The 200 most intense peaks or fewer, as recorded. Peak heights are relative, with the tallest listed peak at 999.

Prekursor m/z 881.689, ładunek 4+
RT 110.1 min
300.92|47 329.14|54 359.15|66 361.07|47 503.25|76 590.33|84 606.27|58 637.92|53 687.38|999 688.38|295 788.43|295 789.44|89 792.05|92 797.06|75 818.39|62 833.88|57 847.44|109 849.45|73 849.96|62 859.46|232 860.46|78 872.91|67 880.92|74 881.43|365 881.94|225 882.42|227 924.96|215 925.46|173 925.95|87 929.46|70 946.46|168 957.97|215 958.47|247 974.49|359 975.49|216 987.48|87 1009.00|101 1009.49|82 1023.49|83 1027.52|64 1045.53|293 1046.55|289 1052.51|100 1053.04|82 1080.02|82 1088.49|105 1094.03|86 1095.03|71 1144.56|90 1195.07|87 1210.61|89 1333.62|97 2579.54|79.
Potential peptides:
#1 NVLSDSRPAMAPGSSHLGAPASTTTAADATPSGSLAR via the M+1 peak | very likely
Calculated monoisotopic mass: 3521.7169 Da
Share of listed intensity explained: 52%
Backbone bonds with an ion: 9 of 36
Organism: Homo sapiens
Observed mass: 3522.727 Da (M+1 peak)
Fragment annotation:
329.14	int PGSS
359.15	int TAAD
590.33	y6
687.38	y7
688.38	y7 isotope
788.43	y8
859.46	y9
860.46	y9 isotope
924.96	b19(2+)
925.46	b19(2+) isotope
925.95	b19(2+) 2nd isotope
974.49	y10
975.49	y10 isotope
1009.00	b21(2+)
1027.52	y11-18
1045.53	y11
1052.51	b22(2+)
1094.03	b23-18(2+)
1144.56	b24-18(2+)
1195.07	b25-18(2+)

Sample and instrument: Species of origin: Homo sapiens. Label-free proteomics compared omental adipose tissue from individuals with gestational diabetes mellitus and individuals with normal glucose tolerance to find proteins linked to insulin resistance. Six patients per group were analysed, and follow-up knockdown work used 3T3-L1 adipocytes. Sample conditions: material: omental adipose tissue; method: label-free, Q Exactive. Digestion of the proteins employed trypsin. Peptides were fragmented with HCD.